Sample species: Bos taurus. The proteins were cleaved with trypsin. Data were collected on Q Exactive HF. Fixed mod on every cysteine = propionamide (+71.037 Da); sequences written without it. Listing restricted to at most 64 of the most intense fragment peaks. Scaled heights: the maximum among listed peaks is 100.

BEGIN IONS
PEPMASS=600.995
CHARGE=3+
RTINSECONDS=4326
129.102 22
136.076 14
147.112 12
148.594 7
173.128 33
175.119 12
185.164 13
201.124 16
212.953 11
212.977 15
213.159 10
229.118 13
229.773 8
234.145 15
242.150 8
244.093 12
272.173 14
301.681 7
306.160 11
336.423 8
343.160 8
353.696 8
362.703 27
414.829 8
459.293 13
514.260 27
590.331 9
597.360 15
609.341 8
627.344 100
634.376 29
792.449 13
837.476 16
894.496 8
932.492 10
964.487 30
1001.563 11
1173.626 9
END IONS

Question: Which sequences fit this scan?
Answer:
* ERLDLPIGDSASSLLSK (0.99)

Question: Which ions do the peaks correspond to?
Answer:
129.10	y1-H2O
147.11	y1
173.13	int SL-CO
201.12	int SL
229.12	int LD
234.15	y2
353.70	b6-H2O^2
362.70	b6^2
514.26	b4
609.34	b5-H2O
627.34	b5
634.38	y6
792.45	y8
837.48	b7
894.50	b8
964.49	y10

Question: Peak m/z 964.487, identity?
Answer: mz=964.487; ion=y10; description=the last 10 residues (GDSASSLLSK), charge 1+